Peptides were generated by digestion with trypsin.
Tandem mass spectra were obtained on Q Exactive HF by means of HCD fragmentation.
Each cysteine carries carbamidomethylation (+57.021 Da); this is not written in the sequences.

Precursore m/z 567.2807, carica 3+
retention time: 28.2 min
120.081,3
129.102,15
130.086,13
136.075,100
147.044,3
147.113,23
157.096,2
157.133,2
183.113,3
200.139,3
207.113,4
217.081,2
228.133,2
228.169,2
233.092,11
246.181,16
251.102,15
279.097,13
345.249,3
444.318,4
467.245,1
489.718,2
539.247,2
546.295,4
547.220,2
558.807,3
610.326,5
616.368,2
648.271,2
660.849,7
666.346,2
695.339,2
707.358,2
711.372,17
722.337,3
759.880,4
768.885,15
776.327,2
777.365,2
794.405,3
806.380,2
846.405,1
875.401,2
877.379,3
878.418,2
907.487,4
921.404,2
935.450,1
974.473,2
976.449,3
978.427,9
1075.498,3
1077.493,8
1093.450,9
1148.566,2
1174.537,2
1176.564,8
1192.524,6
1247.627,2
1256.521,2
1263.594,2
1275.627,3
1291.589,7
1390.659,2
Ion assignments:
imm(F): 120.081
y1-H2O+: 129.102
y1-NH3+: 130.086
imm(Y): 136.075
y1+: 147.113
int. DT: 217.081
y2-H2O+: 228.169
y2+: 246.181
a2+: 251.102
b2+: 279.097
y3+: 345.249
y4+: 444.318
y10++: 546.295
y11++: 610.326
y6+: 616.368
y12++: 660.849
y13++: 711.372
y14-H2O++: 759.880
y14++: 768.885
b14++: 777.365
b11+: 1256.521
Rank 1: YDTTQGRFDGDVVVK - 0.99
Modified residues: none | Monoisotopic mass: 1698.8213 Da | Precursor mass error: -0.6 ppm | Backbone bonds with an ion: 10 of 14 | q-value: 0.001